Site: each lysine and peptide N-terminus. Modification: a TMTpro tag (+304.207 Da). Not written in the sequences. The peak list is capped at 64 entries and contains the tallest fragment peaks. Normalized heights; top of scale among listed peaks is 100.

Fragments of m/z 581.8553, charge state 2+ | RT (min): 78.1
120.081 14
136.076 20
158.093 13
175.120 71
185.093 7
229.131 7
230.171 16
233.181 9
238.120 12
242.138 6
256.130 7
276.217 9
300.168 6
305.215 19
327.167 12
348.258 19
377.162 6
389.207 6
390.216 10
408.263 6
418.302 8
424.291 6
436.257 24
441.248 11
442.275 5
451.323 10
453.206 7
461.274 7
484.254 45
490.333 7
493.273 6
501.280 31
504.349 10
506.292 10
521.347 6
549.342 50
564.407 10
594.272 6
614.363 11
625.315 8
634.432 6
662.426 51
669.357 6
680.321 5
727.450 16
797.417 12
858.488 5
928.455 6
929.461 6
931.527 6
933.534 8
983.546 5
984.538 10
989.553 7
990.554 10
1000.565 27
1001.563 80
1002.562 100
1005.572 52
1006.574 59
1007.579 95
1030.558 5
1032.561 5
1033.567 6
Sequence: MLIPSAAR
Confidence: 95%
Calculated mass: 1161.6865 Da; Precursor mass error: +8.2 ppm; Share of listed intensity explained: 35%; Neutral mass: 1161.696 Da; Order not shown by the fragments: P4-A7
Explained peaks:
175.120,y1
662.426,b3
549.342,b2
484.254,y5-NH3
501.280,y5
436.257,b1
305.215,tag ion
727.450,y7
158.093,y1-NH3
238.120,internal-PSA-H2O
327.167,internal-PSAA
614.363,y6
256.130,internal-PSA
229.131,y2-NH3
300.168,y3-NH3
242.138,y5-H2O 2+
634.432,a3
408.263,a1
521.347,a2

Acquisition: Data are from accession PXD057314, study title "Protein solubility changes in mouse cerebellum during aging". Sampled organism(s): Mus musculus. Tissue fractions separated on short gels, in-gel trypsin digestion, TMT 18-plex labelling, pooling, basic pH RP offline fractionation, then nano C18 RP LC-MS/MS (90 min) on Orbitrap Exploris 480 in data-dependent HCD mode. The sample: run type: fraction series; material: cerebellum; fraction: 20. The proteins were cleaved with trypsin. The instrument in this experiment was Orbitrap Exploris 480; ions were fragmented by HCD.